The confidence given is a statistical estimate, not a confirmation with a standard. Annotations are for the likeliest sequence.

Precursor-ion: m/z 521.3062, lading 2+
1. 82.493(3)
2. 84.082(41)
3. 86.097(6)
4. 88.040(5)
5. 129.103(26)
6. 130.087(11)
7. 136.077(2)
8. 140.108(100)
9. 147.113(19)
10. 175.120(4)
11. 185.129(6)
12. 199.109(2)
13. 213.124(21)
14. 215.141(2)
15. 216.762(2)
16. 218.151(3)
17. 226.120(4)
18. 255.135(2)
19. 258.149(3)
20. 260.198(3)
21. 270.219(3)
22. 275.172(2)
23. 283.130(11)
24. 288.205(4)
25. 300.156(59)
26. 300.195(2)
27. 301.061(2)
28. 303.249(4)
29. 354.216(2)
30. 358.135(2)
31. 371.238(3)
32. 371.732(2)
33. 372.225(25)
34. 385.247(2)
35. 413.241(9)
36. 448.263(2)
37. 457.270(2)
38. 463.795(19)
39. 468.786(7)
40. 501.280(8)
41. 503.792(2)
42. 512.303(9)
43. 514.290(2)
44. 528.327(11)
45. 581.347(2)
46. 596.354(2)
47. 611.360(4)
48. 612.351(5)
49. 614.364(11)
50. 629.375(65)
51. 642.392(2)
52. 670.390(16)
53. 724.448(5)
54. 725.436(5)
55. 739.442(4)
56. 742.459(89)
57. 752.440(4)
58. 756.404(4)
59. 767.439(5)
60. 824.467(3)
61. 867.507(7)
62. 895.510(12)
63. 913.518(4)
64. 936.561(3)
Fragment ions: 147.113 (y1); 218.151 (y2); 275.172 (y3); 372.225 (y4); 528.327 (y5); 629.375 (y6); 742.459 (y7); 371.732 (y7^2+); 463.795 (y8^2+); 300.156 (b2); 413.241 (b3); 514.290 (b4); 670.390 (b5); 767.439 (b6); 824.467 (b7); 895.510 (b8); 129.103 (y1-H2O); 130.087 (y1-NH3); 258.149 (y3-NH3); 354.216 (y4-H2O); 611.360 (y6-H2O); 612.351 (y6-NH3); 724.448 (y7-H2O); 725.436 (y7-NH3); 283.130 (b2-NH3); 88.040 (a1); 385.247 (a3); 642.392 (a5); 867.507 (a8); 512.303 (precursor-H2O^2+); 215.141 (internal-IT); 226.120 (internal-PGA); 371.238 (internal-ITR); 84.082 (Imm-K-NH3); 86.097 (Imm-L/I)
Best candidate: DK(+56.03)ITRPGAK (confidence 90%)
Elemental formula: C45H80N14O14
Monoisotopic mass: 1040.5978 Da
Intensity explained: 69%
Cleavages seen: 8 of 8
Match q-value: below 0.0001
Precursor neutral mass: 1040.598 Da

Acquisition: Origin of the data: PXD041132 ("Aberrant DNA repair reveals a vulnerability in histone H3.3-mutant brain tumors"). The sample originates from Homo sapiens. The sample: strain: U2OS; material: cells (histone gel bands from total extract). Proteins were proteolysed with trypsin. The fragmentation method was HCD, and the measurements were made on Q Exactive HF.